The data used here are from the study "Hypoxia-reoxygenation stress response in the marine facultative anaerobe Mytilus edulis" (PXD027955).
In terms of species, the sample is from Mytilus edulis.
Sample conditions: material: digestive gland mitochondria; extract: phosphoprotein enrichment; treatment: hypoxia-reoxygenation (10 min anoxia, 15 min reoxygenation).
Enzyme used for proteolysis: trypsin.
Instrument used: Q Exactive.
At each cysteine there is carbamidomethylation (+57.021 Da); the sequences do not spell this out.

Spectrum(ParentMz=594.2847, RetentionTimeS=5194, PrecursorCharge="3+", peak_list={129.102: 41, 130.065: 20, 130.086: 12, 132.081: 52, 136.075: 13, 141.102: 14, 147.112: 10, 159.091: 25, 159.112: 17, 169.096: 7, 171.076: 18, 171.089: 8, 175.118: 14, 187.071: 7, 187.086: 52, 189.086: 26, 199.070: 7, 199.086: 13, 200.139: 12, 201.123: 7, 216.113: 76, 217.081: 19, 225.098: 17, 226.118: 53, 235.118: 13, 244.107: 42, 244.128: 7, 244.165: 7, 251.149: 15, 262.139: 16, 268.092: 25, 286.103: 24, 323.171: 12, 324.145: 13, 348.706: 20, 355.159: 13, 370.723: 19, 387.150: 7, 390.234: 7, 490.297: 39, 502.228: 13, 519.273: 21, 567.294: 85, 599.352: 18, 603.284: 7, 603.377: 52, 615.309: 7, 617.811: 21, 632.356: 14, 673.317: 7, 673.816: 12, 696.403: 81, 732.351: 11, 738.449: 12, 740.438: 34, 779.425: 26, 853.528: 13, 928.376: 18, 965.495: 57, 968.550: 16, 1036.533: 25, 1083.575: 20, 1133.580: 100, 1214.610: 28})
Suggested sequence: GWDTSTPAGEFIEKDK, confident, 99%
Mods: none; Elemental formula: C79H117N19O28; Calculated monoisotopic mass: 1779.8315 Da; Error: +0.4 ppm; Explained intensity: 44%; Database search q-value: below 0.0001; Protein match: Oxaloacetate tautomerase FAHD1, mitochondrial (MEDL_37561, A0A8S3T1B3); Position in protein: 120-135; Protein's organism: Mytilus edulis; Measured neutral mass: 1779.832 Da
Ion assignments:
mz,ion
129.102,y1-H2O
130.086,y1-NH3
147.112,y1
159.091,immonium W
216.113,a2
226.118,PAG internal
244.107,b2
244.128,y2-H2O
262.139,y2
355.159,PAGE internal
390.234,y3
502.228,PAGEF internal
519.273,y4
567.294,y10(2+)
615.309,PAGEFI internal
617.811,y11(2+)
632.356,y5
779.425,y6
965.495,y8
1036.533,y9
1133.580,y10